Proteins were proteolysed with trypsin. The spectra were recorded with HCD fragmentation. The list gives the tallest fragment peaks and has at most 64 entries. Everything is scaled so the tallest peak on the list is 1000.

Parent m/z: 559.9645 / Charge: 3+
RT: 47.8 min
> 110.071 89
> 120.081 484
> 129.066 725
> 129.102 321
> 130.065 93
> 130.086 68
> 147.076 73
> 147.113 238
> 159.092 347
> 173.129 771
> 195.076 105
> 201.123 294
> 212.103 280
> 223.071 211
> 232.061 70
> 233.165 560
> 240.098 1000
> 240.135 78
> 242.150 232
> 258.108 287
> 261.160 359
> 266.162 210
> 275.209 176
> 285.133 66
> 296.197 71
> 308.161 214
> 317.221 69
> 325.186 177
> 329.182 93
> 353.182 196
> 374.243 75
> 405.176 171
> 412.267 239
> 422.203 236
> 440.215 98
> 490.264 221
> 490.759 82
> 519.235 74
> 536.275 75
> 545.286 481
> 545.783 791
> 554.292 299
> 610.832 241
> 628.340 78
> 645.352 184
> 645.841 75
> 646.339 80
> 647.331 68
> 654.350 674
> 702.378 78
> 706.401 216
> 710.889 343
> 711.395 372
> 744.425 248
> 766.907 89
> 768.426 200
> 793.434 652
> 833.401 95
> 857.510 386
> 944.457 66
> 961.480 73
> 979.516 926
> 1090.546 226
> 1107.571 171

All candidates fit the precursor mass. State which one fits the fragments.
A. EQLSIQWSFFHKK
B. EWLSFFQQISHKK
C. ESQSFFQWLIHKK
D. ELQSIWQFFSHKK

The answer is A. For the b and y ions, the match counts are 13 for A, 3 for B, 3 for C and 8 for D.

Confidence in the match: 0.99
Explained peaks: 240.098 = b(2)-H2O; 979.516 = y(7); 545.783 = y(8)-NH3++; 173.129 = internal LS-CO; 654.350 = y(10)++; 793.434 = y(6); 120.081 = Imm-F; 545.286 = y(8)-H2O++; 711.395 = y(11)++ M+1; 159.092 = Imm-W; 710.889 = y(11)++; 129.102 = y(1)-H2O; 554.292 = y(8)++; 201.123 = internal LS; 258.108 = b(2); 610.832 = y(9)++; 412.267 = y(3); 147.113 = y(1); 242.150 = internal QL; 1090.546 = y(8)-NH3; 490.264 = y(7)++; 706.401 = y(5); 266.162 = internal HK; 353.182 = b(3)-H2O; 645.352 = y(10)-H2O++; 275.209 = y(2); 1107.571 = y(8); 440.215 = b(4)-H2O; 329.182 = internal QLS; 110.071 = Imm-H; 646.339 = y(10)-NH3++ M+1; 702.378 = y(11)-NH3++; 645.841 = y(10)-NH3++; 519.235 = internal SFFH; 130.086 = y(1)-NH3; 285.133 = internal FH